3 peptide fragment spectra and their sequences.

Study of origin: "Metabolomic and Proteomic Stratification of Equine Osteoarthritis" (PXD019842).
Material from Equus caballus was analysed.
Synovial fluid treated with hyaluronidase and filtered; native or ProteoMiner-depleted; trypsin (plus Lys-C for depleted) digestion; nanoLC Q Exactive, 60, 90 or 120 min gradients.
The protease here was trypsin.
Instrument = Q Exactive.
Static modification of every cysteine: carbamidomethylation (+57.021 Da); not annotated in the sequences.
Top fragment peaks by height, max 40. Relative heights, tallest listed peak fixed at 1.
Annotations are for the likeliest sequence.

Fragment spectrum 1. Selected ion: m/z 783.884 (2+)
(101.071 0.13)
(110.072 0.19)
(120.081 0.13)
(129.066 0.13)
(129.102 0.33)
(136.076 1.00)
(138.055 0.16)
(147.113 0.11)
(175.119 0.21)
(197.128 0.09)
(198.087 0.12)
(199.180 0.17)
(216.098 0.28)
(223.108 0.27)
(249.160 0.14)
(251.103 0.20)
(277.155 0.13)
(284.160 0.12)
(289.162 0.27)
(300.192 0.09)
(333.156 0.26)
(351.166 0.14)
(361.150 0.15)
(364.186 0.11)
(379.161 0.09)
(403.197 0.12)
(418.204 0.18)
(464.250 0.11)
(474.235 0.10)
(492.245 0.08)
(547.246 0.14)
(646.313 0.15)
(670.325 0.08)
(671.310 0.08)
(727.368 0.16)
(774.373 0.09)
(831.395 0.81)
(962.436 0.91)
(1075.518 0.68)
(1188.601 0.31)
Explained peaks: a2 101.07, b2 129.07, Imm-Y 136.08, y1 175.12, b3-H2O 198.09, b3 216.10, internal SY-CO 223.11, internal YL-CO 249.16, internal SY 251.10, internal YL 277.16, y2 289.16, a4 351.17, b4-H2O 361.15, internal SYL 364.19, b4 379.16, y3 418.20, a5 464.25, b5-H2O 474.24, b5 492.25, y4 547.25, y5 646.31, y6 774.37, y7 831.40, y8 962.44, y9 1075.52, y10 1188.60
Candidates:
1) GASYLLMGQVEENR [confident]

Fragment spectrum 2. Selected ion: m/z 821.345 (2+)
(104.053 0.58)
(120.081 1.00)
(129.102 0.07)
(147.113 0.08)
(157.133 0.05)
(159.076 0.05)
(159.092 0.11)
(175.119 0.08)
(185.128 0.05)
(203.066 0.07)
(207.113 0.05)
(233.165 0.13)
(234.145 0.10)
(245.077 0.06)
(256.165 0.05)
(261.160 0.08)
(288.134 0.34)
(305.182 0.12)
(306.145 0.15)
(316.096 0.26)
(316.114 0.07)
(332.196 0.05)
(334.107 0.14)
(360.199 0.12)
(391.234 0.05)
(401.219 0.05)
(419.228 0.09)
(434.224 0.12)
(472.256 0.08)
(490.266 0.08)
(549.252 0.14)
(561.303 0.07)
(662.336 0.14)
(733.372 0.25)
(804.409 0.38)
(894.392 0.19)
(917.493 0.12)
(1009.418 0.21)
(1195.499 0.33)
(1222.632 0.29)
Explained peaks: Imm-M 104.05, Imm-W 159.09, y1 175.12, b2 203.07, b3-H2O 316.10, b3 334.11, y4 360.20, y8 894.39, y9 1009.42, y10 1195.50
Candidates:
1) DSMIWDCTCIGAGR [confident]

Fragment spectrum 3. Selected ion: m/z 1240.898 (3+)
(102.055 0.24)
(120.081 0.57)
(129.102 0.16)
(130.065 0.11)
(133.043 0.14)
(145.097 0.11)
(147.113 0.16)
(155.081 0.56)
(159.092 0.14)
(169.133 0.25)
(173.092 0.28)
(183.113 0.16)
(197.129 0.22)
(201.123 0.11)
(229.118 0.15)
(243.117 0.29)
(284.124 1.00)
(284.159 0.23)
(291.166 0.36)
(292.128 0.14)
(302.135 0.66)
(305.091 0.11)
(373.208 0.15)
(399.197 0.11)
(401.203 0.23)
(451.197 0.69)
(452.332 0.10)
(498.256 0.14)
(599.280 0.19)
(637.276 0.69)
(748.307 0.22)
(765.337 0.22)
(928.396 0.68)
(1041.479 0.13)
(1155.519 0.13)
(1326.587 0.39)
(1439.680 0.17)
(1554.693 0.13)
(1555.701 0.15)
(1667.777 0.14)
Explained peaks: Imm-E 102.06, Imm-F 120.08, y1-H2O 129.10, Imm-C(cam) 133.04, a2 145.10, y1 147.11, b2-H2O 155.08, Imm-W 159.09, internal VP-CO 169.13, b2 173.09, internal VP 197.13, internal EV-CO 201.12, internal EV 229.12, b3-H2O 284.12, internal PVS 284.16, y3 291.17, internal YQ 292.13, b3 302.14, internal CGS 305.09, a4 373.21, internal LGNN 399.20, b4 401.20, y4 451.20, b5 498.26, internal PVSWE 599.28, y5 637.28, y6-NH3 748.31, y6 765.34, y7 928.40, y8 1041.48, y9 1155.52, y11 1326.59, y12 1439.68, y13 1554.69, y13 isotope 1555.70, y14 1667.78
Candidates:
1) ATEVPVSWESFNNGDCFILDLGNNIYQWCGSK [confident]